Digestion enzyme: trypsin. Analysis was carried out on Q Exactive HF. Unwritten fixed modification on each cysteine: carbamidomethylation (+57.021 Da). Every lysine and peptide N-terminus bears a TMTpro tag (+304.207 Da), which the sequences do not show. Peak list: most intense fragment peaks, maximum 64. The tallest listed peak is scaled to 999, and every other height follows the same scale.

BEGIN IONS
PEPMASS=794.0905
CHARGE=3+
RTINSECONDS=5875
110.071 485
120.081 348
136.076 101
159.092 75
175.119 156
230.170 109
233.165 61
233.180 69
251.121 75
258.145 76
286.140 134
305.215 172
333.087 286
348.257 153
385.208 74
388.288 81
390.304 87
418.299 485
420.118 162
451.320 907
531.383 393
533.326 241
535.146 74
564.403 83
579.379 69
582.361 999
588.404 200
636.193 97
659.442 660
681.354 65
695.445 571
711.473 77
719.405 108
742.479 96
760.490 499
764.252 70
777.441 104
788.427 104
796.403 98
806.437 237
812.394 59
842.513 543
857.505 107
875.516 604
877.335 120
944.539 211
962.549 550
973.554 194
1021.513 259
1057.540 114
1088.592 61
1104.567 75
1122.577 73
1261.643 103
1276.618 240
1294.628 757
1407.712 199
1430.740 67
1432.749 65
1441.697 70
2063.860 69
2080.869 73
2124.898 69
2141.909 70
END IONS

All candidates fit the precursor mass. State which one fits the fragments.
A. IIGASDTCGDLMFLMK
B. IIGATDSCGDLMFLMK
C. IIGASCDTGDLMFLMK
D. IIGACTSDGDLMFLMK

IIGATDSCGDLMFLMK, candidate B. The b and y ions that match come to 13 for A, 15 for B, 13 for C and 12 for D.

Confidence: 0.99
Peak assignments: 120.081 Imm-F; 286.140 internal GDL; 305.215 tag ion; 333.087 internal CGD; 390.304 a1; 418.299 b1; 420.118 internal DSCG; 451.320 y1; 531.383 b2; 582.361 y2; 588.404 b3; 659.442 b4; 695.445 y3; 742.479 b5-H2O; 760.490 b5; 842.513 y4; 857.505 b6-H2O; 875.516 b6; 944.539 b7-H2O; 962.549 b7; 973.554 y5; 1104.567 b8-H2O; 1122.577 b8; 1276.618 b10-H2O; 1294.628 b10; 1407.712 b11